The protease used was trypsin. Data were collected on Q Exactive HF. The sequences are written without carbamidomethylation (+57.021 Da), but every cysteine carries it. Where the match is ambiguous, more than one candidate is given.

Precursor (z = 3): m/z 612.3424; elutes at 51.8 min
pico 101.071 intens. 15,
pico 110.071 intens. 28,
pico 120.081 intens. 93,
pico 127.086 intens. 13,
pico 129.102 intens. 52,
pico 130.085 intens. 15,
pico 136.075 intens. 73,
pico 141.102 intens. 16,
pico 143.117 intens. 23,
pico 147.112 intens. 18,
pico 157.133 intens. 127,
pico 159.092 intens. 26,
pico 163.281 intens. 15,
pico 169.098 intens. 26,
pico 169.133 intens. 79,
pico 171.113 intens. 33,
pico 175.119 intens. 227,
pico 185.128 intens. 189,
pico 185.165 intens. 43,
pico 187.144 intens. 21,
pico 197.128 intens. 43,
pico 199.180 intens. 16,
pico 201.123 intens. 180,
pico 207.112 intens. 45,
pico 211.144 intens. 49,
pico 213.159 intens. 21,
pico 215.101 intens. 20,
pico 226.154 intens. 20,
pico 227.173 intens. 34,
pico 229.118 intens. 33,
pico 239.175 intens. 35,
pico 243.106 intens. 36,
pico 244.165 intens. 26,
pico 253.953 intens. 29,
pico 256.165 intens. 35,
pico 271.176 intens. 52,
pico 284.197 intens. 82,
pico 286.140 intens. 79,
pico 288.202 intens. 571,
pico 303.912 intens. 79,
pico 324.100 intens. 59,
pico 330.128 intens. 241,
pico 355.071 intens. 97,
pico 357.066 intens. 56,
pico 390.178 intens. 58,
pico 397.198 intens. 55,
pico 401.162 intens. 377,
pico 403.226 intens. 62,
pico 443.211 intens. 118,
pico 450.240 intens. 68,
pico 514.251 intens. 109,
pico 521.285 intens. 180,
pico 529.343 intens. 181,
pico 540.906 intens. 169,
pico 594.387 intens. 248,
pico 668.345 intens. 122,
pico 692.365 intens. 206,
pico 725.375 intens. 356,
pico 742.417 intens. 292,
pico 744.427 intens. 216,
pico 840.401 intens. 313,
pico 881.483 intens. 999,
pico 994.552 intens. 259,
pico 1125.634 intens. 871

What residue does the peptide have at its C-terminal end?
R (arginine).

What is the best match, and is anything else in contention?
ALAPVFNQLHELVDIR
Confidence: high
Next best: none close

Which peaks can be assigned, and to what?
101.071: imm. Q, 110.071: imm. H, 120.081: imm. F, 157.133: a2, 175.119: y1, 185.128: b2, 256.165: b3, 271.176: y2-NH3, 288.202: y2, 390.178: FNQ internal, 403.226: y3, 692.365: y11++, 744.427: y6, 881.483: y7

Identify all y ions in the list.
y1, y2, y3, y6, y7 and y11.

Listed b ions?
b2 and b3.

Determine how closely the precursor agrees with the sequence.
Compared with the calculated m/z (612.3440), the error amounts to -2.6 ppm.

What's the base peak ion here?
m/z 881.483: y7, the last 7 residues (HELVDIR), charge 1+.